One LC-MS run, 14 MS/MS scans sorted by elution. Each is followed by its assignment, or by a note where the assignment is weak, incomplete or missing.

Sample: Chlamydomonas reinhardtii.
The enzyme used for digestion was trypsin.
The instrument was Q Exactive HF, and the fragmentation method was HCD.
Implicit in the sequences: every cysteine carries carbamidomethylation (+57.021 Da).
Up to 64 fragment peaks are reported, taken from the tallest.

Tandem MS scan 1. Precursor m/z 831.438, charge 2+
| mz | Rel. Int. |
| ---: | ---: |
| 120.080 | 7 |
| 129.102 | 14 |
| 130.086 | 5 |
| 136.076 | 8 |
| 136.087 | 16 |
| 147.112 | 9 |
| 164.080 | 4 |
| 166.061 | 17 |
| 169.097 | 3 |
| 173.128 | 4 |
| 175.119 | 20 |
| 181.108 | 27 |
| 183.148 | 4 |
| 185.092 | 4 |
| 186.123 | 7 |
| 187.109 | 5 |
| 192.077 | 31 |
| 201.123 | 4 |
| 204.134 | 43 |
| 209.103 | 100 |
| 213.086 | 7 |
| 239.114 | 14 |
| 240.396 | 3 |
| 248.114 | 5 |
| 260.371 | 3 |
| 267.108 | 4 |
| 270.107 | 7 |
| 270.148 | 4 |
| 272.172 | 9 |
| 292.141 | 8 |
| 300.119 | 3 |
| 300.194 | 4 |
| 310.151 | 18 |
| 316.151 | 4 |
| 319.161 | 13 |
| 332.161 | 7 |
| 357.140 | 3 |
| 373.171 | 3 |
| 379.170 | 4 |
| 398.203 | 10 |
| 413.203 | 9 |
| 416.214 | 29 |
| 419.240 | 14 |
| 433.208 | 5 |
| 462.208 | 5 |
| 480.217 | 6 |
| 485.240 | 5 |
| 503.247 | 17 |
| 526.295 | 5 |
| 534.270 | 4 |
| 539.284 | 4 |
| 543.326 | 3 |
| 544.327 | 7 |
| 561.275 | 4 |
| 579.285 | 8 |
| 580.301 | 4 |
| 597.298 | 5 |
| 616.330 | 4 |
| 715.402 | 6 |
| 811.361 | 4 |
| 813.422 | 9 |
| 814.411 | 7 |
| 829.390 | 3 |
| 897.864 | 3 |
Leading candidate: AHTSTVYSVVLSPDGK at M+1
Assignment confidence: high, 99%
Explained peaks: y(1) +K = 147.11 | y(2) +G = 204.13 | y(3) +D = 319.16 | y(4) +P = 416.21 | y(5) +S = 503.25 | y(6) +L = 616.33 | y(7) +V = 715.40 | b(2) +AH = 209.10 | b(3) +T = 310.15 | b(6) +STV = 597.30 | y(1)-18 = 129.10 | y(1)-17 = 130.09 | y(2)-18 = 186.12 | y(2)-17 = 187.11 | y(4)-18 = 398.20 | y(5)-18 = 485.24 | b(3)-18 = 292.14 | b(4)-18 = 379.17 | b(5)-18 = 480.22 | b(6)-18 = 579.29 | b(8)-18 = 829.39 | a(2) = 181.11 | int TV-28 = 173.13 | int SP = 185.09 | int TV = 201.12 | int PD = 213.09 | int HT = 239.11 | int PDG = 270.11 | int SPD = 300.12 | int VLS = 300.19 | int SPDG = 357.14 | int LSPD = 413.20 | imm. Y = 136.08

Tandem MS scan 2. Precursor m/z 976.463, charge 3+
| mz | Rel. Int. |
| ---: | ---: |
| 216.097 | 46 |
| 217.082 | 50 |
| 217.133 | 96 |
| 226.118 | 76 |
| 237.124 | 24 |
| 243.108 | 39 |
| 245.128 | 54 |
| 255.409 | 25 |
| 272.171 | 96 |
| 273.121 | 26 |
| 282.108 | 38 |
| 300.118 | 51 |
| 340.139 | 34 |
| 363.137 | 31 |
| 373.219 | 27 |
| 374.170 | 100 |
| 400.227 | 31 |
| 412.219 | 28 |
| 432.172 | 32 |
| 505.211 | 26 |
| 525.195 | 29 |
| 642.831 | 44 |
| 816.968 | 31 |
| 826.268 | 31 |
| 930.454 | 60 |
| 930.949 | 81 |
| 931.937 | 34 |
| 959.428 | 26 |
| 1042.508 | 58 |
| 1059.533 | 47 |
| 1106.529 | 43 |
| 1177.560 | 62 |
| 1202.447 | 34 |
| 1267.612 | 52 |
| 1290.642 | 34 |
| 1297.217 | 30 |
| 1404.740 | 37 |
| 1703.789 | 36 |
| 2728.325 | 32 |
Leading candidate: DTTNQDTYKPFEMAPQPGSMTGRPTR at M+1
Assignment confidence: low, 60%
Not ruled out: another sequence or form [low, 40%]
Explained peaks: y(3) +PTR = 373.22 | y(10) = 1059.53 | y(12)^2 +PQ = 642.83 | y(17)^2 = 930.45 | b(2) +DT = 217.08 | b(4) +TN = 432.17 | y(10)-17 = 1042.51 | y(12)-17 = 1267.61 | b(3)-18 = 300.12 | int PFE = 374.17 | int PFEM = 505.21 | y(17)^2 iso1 = 930.95

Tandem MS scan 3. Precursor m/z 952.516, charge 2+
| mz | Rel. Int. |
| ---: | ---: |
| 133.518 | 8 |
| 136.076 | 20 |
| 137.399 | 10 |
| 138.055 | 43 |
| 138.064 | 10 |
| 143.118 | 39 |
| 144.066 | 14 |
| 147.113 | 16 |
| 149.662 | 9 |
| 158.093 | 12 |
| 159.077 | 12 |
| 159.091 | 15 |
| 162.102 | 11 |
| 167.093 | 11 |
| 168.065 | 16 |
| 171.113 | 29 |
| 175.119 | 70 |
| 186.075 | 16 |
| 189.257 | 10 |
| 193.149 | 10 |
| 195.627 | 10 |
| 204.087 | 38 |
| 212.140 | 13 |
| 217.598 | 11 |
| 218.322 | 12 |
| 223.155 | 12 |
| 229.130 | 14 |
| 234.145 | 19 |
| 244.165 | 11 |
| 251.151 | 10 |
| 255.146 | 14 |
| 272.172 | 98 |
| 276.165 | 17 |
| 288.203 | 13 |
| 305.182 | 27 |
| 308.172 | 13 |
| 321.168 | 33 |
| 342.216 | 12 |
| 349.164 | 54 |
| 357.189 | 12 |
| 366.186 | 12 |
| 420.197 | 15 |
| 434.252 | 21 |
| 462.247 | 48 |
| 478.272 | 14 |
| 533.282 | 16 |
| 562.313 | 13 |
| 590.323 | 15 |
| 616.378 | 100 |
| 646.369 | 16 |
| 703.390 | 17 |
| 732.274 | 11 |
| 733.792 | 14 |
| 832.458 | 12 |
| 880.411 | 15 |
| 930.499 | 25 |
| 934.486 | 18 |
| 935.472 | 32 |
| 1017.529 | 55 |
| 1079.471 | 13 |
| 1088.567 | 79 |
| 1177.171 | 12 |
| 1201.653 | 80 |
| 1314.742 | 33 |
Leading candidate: AVAPGGHLLASGAADGTVALR
Assignment confidence: fairly high, 90%
Explained peaks: y(1) +R = 175.12 | y(2) +L = 288.20 | y(6) = 616.38 | y(10) = 930.50 | y(11) +S = 1017.53 | y(12) +A = 1088.57 | y(13) +L = 1201.65 | y(14) +L = 1314.74 | b(2) +AV = 171.11 | b(8) = 703.39 | y(1)-17 = 158.09 | y(3)-17 = 342.22 | a(2) = 143.12 | int GHL = 308.17 | int PGGH = 349.16 | int PGGHL = 462.25

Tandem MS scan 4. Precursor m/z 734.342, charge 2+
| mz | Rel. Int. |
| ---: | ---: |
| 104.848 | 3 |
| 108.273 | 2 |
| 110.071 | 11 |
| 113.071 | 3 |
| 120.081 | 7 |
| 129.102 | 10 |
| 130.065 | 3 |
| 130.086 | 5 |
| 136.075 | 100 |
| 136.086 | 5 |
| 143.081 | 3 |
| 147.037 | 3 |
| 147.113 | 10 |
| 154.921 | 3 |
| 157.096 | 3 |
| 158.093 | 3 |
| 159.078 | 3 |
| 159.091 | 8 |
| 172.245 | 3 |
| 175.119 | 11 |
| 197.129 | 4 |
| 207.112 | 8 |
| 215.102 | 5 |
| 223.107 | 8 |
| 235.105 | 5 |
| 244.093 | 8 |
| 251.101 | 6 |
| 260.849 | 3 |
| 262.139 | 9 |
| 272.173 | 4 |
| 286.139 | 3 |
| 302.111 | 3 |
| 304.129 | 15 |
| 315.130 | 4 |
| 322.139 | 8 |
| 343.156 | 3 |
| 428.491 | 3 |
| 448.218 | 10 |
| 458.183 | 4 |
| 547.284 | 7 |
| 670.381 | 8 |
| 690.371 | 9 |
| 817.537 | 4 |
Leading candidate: ASYAAGDAVDVWDK
Assignment confidence: fairly high, 85%
Not ruled out: another sequence or form [very low, 15%]
Explained peaks: y(1) +K = 147.11 | y(2) +D = 262.14 | y(3) +W = 448.22 | y(4) +V = 547.28 | b(2) +AS = 159.08 | b(3) +Y = 322.14 | y(1)-18 = 129.10 | y(1)-17 = 130.09 | b(3)-18 = 304.13 | int AA = 143.08 | int YA-28 = 207.11 | int VD = 215.10 | int SY-28 = 223.11 | int YA = 235.11 | int AGD = 244.09 | int SY = 251.10 | int DAV = 286.14 | int WD = 302.11 | int AAGD = 315.13 | imm. Y = 136.08 | imm. W = 159.09

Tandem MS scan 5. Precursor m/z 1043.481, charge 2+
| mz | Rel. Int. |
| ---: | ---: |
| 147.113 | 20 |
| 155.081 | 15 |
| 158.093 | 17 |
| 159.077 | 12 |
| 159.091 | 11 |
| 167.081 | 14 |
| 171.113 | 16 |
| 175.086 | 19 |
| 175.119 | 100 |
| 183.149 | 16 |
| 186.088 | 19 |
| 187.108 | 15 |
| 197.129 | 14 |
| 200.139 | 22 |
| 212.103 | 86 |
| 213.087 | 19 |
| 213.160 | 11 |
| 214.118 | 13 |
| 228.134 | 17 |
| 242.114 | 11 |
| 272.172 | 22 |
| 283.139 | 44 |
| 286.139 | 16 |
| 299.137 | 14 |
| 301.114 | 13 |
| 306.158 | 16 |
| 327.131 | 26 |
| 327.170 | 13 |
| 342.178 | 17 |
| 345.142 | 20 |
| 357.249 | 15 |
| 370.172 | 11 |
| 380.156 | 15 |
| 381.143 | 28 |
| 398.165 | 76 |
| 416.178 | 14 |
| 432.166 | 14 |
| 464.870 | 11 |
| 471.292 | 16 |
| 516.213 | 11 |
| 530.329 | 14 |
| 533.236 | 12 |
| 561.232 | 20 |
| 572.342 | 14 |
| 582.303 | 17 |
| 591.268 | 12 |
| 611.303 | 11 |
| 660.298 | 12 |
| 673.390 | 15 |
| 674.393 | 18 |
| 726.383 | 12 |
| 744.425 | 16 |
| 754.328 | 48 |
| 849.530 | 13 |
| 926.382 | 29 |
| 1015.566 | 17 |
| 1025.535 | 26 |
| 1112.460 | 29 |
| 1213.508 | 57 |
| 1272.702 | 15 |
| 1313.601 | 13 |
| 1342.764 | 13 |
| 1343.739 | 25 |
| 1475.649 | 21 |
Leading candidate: VLPN[Deamidated]ADYVTWGDYAANCR
Assignment confidence: medium, 80%
Not ruled out: VLPNADYVTWGDYAANCR at M+1 [very low, 10%]
The 1 Da shift has two readings: isotope or deamidation.
Explained peaks (best match): y(1) +R = 175.12 | y(5) = 591.27 | y(6) +Y = 754.33 | y(8) +GD = 926.38 | y(9) +W = 1112.46 | y(10) +T = 1213.51 | y(12) +YV = 1475.65 | b(2) +VL = 213.16 | b(6) = 611.30 | y(1)-17 = 158.09 | y(3)-17 = 432.17 | imm. W = 159.09

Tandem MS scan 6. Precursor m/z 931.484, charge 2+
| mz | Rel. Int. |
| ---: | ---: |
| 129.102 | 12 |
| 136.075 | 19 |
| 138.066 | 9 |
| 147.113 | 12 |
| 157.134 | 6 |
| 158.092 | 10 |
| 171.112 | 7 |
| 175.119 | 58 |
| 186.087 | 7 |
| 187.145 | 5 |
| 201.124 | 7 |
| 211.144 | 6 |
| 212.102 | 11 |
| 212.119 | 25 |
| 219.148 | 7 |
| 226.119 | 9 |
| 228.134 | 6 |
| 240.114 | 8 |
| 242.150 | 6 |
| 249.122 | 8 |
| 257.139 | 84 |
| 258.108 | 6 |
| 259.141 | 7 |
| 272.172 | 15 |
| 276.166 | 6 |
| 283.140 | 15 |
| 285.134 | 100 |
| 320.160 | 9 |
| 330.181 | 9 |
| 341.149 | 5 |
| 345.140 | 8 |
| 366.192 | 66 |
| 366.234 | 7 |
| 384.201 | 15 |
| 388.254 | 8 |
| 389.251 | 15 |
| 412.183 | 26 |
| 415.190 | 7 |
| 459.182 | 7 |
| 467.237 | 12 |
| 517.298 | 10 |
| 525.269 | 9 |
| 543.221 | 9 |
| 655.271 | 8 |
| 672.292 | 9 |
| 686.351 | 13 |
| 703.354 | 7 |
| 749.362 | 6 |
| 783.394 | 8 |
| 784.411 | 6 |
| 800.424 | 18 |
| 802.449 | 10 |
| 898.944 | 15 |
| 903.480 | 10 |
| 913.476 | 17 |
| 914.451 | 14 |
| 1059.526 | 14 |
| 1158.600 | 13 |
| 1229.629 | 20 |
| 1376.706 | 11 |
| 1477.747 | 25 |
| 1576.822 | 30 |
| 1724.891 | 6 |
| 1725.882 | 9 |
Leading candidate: HFVTFAVQMPNAEITR at M+1
Assignment confidence: high, 99%
Explained peaks: y(1) +R = 175.12 | y(2) +T = 276.17 | y(3) +I = 389.25 | y(7) = 800.42 | y(9) +QM = 1059.53 | y(10) +V = 1158.60 | y(11) +A = 1229.63 | y(12) +F = 1376.71 | y(13) +T = 1477.75 | y(14) +V = 1576.82 | b(2) +HF = 285.13 | b(3) +V = 384.20 | b(6) +TFA = 703.35 | y(1)-17 = 158.09 | y(2)-17 = 259.14 | y(6)-17 = 686.35 | y(7)-17 = 783.39 | b(3)-18 = 366.19 | b(4)-18 = 467.24 | b(7)-18 = 784.41 | a(2) = 257.14 | int AV = 171.11 | int NA = 186.09 | int VT = 201.12 | int PN = 212.10 | int VQ = 228.13 | int TF = 249.12 | int PNA = 283.14 | int TFA = 320.16 | int PNAE = 412.18 | int PNAEI = 525.27

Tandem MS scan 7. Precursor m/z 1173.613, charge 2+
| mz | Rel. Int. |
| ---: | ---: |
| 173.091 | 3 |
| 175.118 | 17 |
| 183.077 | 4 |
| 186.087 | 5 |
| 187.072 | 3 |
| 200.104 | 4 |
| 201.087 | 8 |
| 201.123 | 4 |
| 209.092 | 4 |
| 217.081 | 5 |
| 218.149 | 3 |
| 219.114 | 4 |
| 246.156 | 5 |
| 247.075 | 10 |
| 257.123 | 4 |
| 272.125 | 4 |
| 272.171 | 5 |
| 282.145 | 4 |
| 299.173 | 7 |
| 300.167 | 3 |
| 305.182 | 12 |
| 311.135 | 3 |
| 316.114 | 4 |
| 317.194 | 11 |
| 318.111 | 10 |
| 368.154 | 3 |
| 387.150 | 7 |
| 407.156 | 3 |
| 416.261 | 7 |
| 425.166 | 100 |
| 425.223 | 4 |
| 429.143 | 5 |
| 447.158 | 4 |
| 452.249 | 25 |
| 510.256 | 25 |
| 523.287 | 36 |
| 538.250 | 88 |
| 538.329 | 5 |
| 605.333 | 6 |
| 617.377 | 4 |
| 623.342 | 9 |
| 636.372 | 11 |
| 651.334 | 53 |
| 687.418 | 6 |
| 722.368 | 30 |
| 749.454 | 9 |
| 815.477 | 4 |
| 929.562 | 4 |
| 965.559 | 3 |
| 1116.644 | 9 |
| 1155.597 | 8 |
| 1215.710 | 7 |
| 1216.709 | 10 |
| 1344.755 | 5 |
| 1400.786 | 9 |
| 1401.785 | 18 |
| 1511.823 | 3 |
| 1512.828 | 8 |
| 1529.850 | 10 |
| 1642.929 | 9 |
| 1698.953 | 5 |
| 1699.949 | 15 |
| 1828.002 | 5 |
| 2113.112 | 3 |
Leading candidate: MDAEAQGLQGQ[Deamidated]VSTLQASIVAAR at M+1
Assignment confidence: fairly high, 90%
Explained peaks: y(1) +R = 175.12 | y(2) +A = 246.16 | y(3) +A = 317.19 | y(4) +V = 416.26 | y(7) +ASI = 687.42 | y(8) +Q = 815.48 | y(11) +STL = 1116.64 | y(12) +V = 1215.71 | y(13) +Q[Deamidated] = 1344.76 | y(14) +G = 1401.79 | y(15) +Q = 1529.85 | y(16) +L = 1642.93 | y(17) +G = 1699.95 | y(18) +Q = 1828.00 | b(2) +MD = 247.08 | b(3) +A = 318.11 | b(4) +E = 447.16 | y(3)-17 = 300.17 | y(15)-18 = 1511.82 | y(15)-17 = 1512.83 | b(4)-18 = 429.14 | int AQG = 257.12 | int AEA = 272.13 | int QGL = 299.17 | int DAE = 316.11 | y(12) iso1 = 1216.71

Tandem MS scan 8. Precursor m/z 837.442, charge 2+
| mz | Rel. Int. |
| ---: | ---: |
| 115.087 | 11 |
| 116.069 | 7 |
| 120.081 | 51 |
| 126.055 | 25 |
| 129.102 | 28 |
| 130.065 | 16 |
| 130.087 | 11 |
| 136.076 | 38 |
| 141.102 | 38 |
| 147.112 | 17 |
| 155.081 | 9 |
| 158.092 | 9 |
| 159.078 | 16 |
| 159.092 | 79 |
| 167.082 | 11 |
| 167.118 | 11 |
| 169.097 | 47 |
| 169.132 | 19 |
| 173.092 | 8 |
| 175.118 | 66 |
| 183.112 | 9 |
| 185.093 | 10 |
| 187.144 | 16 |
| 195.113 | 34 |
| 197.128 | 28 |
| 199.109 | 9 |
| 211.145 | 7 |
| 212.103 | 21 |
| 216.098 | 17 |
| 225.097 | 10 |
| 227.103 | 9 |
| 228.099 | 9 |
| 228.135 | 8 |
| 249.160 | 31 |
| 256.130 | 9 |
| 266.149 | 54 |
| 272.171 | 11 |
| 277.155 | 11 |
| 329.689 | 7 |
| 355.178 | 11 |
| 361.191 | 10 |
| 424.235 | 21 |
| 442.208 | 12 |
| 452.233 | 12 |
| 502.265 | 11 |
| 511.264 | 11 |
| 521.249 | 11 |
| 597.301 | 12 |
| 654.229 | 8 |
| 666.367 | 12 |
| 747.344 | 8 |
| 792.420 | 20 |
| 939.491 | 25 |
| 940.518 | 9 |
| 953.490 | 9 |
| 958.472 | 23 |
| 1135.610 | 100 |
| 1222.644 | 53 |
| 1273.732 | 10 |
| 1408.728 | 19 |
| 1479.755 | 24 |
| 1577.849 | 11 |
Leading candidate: PPAWSPVFASASVTTR
Assignment confidence: high, 99%
Explained peaks: y(1) +R = 175.12 | y(8) = 792.42 | y(9) +F = 939.49 | y(11) +PV = 1135.61 | y(12) +S = 1222.64 | y(13) +W = 1408.73 | y(14) +A = 1479.76 | b(2) +PP = 195.11 | b(3) +A = 266.15 | b(4) +W = 452.23 | b(9) = 953.49 | y(1)-17 = 158.09 | y(10)-17^2 = 511.26 | b(5)-18 = 521.25 | a(2) = 167.12 | a(4) = 424.24 | int PA-28 = 141.10 | int AS = 159.08 | int SP-18 = 167.08 | int PA = 169.10 | int PV-28 = 169.13 | int SP = 185.09 | int PV = 197.13 | int PAW = 355.18 | int PAWS = 442.21 | int PVFAS = 502.27 | imm. F = 120.08 | imm. W = 159.09

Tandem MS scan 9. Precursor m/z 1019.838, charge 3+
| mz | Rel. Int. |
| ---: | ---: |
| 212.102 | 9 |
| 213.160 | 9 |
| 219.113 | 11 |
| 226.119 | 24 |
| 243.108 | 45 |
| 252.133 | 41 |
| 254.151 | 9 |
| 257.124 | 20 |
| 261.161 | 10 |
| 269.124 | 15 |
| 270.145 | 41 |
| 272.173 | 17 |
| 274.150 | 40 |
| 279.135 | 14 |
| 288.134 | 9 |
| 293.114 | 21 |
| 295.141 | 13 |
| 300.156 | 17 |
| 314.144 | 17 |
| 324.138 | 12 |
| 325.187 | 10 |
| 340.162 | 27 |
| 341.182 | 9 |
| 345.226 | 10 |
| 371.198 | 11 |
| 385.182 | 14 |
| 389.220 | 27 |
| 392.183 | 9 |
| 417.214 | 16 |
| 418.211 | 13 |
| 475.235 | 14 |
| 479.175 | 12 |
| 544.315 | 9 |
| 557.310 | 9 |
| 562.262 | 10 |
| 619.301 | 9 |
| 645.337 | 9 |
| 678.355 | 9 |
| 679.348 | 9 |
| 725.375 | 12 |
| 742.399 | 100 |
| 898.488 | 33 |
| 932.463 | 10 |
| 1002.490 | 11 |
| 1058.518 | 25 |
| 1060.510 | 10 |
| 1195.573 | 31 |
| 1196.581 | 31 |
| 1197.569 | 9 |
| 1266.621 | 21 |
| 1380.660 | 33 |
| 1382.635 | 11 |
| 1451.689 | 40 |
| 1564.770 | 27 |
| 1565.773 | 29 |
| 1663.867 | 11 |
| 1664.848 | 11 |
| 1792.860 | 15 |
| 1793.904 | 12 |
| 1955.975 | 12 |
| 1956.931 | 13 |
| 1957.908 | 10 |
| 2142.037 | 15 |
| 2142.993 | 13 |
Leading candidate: AAGGQPTAFLGEYEVLANAHCGVPGGWAVR at M+2
Assignment confidence: high, 99%
Explained peaks: y(3) +AVR = 345.23 | y(6) +GGW = 645.34 | y(7) +P = 742.40 | y(9) +GV = 898.49 | y(10) +C = 1058.52 | y(11) +H = 1195.57 | y(12) +A = 1266.62 | y(13) +N = 1380.66 | y(14) +A = 1451.69 | y(15) +L = 1564.77 | y(16) +V = 1663.87 | y(17) +E = 1792.86 | y(18) +Y = 1955.98 | y(20) +GE = 2142.04 | b(4) = 257.12 | b(5) +Q = 385.18 | y(7)-17 = 725.38 | b(24)-17^2 = 1197.57 | b(28)-18^2 = 1382.64 | int PGG = 212.10 | int GGQ = 243.11 | int PTA-18 = 252.13 | int GVP = 254.15 | int PTA = 270.15 | int LGE = 300.16 | int AGGQ = 314.14 | int GGQP = 340.16 | int AFLG = 389.22 | int YEV = 392.18 | int PTAF = 417.21 | int GEYE = 479.18 | y(11) iso1 = 1196.58 | y(15) iso1 = 1565.77

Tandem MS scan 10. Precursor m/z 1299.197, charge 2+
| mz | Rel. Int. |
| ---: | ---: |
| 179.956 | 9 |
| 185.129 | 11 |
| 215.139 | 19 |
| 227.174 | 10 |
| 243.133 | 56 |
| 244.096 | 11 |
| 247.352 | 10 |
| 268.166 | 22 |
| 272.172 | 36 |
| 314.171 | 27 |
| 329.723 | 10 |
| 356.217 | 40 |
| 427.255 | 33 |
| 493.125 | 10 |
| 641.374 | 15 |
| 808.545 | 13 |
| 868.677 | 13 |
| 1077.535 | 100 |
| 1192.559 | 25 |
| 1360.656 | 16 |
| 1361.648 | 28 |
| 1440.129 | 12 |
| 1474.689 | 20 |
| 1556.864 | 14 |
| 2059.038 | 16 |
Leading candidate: LELALPAVTTINPAN[Deamidated]GCPSSLTLSR at M+1
Assignment confidence: fairly high, 85%
Not ruled out: another sequence or form [very low, 15%]
Explained peaks: y(10) = 1077.54 | y(11) +N[Deamidated] = 1192.56 | y(13) +PA = 1360.66 | y(14) +N = 1474.69 | b(2) +LE = 243.13 | b(3) +L = 356.22 | b(4) +A = 427.26 | a(2) = 215.14 | int LA = 185.13 | int PAV = 268.17 | int ELA = 314.17

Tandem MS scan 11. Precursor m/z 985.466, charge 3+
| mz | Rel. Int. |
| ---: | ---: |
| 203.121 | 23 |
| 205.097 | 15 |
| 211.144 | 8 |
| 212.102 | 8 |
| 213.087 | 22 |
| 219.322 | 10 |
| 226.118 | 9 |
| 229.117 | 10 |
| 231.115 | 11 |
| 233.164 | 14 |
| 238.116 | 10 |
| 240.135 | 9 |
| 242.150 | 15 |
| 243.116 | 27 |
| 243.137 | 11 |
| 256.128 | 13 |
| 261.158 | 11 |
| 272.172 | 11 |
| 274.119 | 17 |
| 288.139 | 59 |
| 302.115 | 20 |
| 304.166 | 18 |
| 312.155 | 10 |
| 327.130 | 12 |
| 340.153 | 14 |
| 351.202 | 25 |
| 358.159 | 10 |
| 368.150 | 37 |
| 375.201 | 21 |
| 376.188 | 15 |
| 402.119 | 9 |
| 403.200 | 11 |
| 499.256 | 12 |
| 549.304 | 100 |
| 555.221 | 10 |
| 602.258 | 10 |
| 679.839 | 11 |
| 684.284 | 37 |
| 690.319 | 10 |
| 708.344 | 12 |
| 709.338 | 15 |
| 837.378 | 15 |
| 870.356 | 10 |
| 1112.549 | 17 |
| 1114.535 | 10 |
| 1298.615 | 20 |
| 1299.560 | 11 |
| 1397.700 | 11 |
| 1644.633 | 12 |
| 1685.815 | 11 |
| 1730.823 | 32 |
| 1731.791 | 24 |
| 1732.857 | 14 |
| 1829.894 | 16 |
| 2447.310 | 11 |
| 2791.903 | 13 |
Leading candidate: GVMVFPDGGTYVGEFVADKFEGQGQYR at M+1
Assignment confidence: fairly high, 90%
Explained peaks: y(6) = 708.34 | y(7) +E = 837.38 | y(9) +KF = 1112.55 | y(11) +AD = 1298.62 | y(12) +V = 1397.70 | y(15) +GEF = 1730.82 | y(16) +V = 1829.89 | b(3) +GVM = 288.14 | b(21)-18^2 = 1114.54 | int PDGG = 327.13 | int EFV = 376.19

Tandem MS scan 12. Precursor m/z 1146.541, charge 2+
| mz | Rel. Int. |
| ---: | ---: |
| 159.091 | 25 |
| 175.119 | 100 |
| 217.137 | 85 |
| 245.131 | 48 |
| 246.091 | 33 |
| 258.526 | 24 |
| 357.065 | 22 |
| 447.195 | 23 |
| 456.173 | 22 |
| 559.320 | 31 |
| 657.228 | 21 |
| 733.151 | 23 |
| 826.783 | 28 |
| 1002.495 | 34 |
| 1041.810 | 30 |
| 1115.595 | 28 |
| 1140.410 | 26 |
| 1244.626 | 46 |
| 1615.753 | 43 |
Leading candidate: MLMNWNQEELEQWALAER at M+1
Assignment confidence: fairly high, 90%
Explained peaks: y(1) +R = 175.12 | y(5) = 559.32 | y(8) +EQW = 1002.50 | y(9) +L = 1115.60 | y(10) +E = 1244.63 | y(13) +NQE = 1615.75 | b(2) +ML = 245.13 | a(2) = 217.14 | int MN = 246.09 | imm. W = 159.09

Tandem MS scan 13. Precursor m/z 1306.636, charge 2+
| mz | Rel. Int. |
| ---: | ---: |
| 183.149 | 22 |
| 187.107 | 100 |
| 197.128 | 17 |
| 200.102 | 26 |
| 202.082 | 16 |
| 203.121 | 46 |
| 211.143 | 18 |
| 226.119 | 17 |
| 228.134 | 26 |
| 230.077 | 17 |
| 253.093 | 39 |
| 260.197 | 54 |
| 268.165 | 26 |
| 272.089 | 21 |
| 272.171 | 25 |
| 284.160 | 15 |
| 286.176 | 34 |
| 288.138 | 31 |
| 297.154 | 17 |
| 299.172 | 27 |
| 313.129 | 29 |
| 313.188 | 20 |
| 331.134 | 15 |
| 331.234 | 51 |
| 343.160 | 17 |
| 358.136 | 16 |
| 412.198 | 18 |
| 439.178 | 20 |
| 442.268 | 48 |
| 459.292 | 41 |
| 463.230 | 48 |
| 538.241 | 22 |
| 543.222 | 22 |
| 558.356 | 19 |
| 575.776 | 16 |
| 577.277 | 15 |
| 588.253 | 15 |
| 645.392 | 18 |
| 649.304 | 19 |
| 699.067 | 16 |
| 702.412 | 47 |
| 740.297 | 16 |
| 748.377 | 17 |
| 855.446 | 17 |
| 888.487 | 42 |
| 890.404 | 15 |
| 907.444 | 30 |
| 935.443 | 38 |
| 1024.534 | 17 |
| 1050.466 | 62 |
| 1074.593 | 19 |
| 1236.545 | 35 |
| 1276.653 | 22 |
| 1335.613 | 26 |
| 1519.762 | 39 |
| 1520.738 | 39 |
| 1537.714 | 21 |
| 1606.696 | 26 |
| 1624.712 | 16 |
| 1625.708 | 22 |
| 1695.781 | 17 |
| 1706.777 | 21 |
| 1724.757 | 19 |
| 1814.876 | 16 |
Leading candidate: VMGADNPLHDWVSDSVWGSVQALK at M+1
Assignment confidence: high, 99%
Explained peaks: y(2) +LK = 260.20 | y(3) +A = 331.23 | y(4) +Q = 459.29 | y(5) +V = 558.36 | y(6) +S = 645.39 | y(7) +G = 702.41 | y(8) +W = 888.49 | y(10) +SV = 1074.59 | y(12) +SD = 1276.65 | y(16)^2 = 907.44 | b(3) +VMG = 288.14 | b(6) +ADN = 588.25 | b(9) +PLH = 935.44 | b(10) +D = 1050.47 | b(11) +W = 1236.55 | b(12) +V = 1335.61 | b(15) +SDS = 1624.71 | y(4)-17 = 442.27 | b(15)-18 = 1606.70 | a(2) = 203.12 | int PL-28 = 183.15 | int VS = 187.11 | int QA = 200.10 | int DN-28 = 202.08 | int PL = 211.14 | int VQ = 228.13 | int DN = 230.08 | int HD = 253.09 | int VQA = 299.17 | int QAL = 313.19 | int GADN = 358.14 | int PLHD = 463.23 | int HDWV = 538.24 | int PLHDW = 649.30 | int PLHDWV = 748.38 | b(15) iso1 = 1625.71

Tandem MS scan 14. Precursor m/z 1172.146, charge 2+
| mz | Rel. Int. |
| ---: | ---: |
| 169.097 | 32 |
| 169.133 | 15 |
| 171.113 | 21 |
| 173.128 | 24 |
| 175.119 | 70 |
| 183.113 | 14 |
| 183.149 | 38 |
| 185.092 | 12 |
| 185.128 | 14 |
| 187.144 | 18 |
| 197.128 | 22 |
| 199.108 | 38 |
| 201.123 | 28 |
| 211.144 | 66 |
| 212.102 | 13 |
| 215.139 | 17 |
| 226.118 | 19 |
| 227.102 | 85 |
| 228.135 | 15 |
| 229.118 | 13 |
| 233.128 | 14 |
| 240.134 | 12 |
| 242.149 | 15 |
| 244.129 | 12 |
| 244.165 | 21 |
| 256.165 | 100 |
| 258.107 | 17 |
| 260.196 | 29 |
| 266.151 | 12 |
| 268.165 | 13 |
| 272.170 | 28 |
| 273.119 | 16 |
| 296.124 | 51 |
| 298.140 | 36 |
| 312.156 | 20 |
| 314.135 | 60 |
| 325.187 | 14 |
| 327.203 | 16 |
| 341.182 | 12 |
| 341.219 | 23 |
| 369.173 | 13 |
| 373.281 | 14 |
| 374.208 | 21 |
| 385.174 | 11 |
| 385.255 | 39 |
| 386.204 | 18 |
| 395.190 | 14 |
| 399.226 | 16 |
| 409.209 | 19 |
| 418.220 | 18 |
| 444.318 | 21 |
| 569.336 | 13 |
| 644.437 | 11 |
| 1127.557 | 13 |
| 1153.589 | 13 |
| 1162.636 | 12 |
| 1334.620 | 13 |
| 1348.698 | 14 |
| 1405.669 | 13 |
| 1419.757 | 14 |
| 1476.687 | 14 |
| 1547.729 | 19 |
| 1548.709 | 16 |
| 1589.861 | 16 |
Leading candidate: GVVAPESIGLAADEQFNSLAILK at M+1
Assignment confidence: fairly high, 90%
Explained peaks: y(2) +LK = 260.20 | y(3) +I = 373.28 | y(4) +A = 444.32 | y(6) +SL = 644.44 | y(10) = 1162.64 | y(12) +AD = 1348.70 | y(13) +A = 1419.76 | y(15) +GL = 1589.86 | b(3) +GVV = 256.17 | b(4) +A = 327.20